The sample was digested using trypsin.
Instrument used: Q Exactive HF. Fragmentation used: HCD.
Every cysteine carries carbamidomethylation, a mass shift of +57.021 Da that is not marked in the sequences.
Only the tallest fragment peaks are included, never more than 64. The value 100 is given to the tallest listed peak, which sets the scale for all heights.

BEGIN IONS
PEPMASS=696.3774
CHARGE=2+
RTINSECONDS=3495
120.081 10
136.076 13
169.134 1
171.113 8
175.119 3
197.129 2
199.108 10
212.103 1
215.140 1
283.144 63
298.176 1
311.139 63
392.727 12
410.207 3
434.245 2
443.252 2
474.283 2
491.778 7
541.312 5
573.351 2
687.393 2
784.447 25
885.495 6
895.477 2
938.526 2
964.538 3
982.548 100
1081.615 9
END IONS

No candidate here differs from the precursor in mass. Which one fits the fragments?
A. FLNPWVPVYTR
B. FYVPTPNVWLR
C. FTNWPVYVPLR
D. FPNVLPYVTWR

Candidate B, FYVPTPNVWLR.

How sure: 99%
Assignments: 982.548 -> y8; 283.144 -> a2; 311.139 -> b2; 784.447 -> y6; 136.076 -> immonium Y; 392.727 -> y6²⁺; 199.108 -> int(PT); 120.081 -> immonium F; 1081.615 -> y9; 171.113 -> int(PT-CO); 491.778 -> y8²⁺; 885.495 -> y7; 541.312 -> y9²⁺; 410.207 -> b3; 175.119 -> y1; 964.538 -> y8-H2O; 474.283 -> y3; 443.252 -> y7²⁺; 197.129 -> int(VP); 434.245 -> y7-H2O²⁺; 687.393 -> y5; 573.351 -> y4; 169.134 -> int(VP-CO); 298.176 -> int(VPT); 212.103 -> int(PN)